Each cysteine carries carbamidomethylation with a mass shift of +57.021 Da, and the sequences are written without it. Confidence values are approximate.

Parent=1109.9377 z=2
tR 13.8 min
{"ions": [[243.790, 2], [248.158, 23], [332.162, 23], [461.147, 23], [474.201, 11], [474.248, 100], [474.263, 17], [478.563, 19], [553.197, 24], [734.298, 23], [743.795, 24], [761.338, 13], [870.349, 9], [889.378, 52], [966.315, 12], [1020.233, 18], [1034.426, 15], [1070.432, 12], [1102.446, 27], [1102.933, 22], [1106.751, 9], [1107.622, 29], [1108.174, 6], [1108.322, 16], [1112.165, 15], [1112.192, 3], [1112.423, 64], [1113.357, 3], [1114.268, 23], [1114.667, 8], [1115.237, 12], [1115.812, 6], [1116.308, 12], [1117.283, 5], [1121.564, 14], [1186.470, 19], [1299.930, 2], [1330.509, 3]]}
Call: YFYVCHYCHEGNDPETK, high, 90%
Modified residues: only the fixed ones
Elemental formula: C98H131N25O31S2
Theoretical neutral mass: 2217.8884 Da
Matched intensity: 22%
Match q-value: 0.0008
Fragment annotation: {"y2": 248.158, "b3": 474.201, "y4": 474.263, "y12^2+": 743.795, "b6": 870.349, "y8": 889.378, "y10": 1186.470, "b9": 1330.509}

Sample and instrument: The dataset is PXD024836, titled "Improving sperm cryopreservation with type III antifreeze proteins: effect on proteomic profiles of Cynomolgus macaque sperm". Conditions of this sample: organism: Macaca fascicularis; material: sperm. The peptides result from digestion with trypsin. Acquired on timsTOF Pro.